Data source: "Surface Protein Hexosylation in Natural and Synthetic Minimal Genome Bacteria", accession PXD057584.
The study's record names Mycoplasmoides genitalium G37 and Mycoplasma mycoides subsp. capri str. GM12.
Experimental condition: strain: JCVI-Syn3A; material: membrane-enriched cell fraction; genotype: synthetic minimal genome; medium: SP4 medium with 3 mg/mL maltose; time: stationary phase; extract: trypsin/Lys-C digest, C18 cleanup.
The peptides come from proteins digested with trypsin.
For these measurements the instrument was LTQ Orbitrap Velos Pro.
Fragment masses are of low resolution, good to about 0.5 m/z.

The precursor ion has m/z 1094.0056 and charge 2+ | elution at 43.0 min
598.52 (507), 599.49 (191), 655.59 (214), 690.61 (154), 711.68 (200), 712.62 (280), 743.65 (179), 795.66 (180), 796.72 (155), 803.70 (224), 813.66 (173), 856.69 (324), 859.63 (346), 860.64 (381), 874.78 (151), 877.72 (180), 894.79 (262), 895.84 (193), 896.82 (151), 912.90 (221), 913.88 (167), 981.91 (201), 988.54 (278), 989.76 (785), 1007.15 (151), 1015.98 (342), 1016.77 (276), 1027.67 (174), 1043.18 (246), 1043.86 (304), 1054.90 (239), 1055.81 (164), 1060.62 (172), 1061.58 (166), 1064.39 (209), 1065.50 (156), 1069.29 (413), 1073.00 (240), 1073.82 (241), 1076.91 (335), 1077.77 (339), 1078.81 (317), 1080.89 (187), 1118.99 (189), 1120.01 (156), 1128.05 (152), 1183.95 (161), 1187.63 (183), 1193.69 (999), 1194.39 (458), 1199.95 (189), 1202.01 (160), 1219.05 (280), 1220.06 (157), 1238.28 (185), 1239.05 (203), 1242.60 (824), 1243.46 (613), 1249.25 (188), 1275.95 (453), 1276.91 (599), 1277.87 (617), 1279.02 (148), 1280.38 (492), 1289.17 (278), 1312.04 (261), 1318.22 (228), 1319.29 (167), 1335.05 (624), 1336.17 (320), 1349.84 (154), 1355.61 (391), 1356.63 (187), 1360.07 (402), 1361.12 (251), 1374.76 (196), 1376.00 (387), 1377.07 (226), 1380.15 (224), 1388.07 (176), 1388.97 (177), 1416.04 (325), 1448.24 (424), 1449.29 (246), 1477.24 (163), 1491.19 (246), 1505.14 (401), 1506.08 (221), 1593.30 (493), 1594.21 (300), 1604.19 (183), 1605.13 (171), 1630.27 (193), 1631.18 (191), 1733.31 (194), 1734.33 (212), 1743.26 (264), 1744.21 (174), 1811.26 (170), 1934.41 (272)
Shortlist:
* GTPTVEVEVWTEFGGYGC[Carbamidomethyl]AK | strong
Mods: carbamidomethylation on C18
Theoretical neutral mass: 2185.9990 Da
Share of listed intensity explained: 13%
Backbone bonds with an ion: 7 of 19
Observed mass: 2185.997 Da
Residues whose order the peaks leave open: G1-E8, W10-T11, Y16-K20
Peak assignments: y5 at 598.52 | y6 at 655.59 | y7 at 712.62 | y8 at 859.63 | y9 at 988.54 | y11 at 1275.95 | y12 at 1374.76 | b8 at 813.66 | b9 at 912.90 | b11 at 1199.95 | b8-H2O at 795.66 | b9-H2O at 894.79 | y5 M+1 at 599.49 | b9-H2O M+1 at 895.84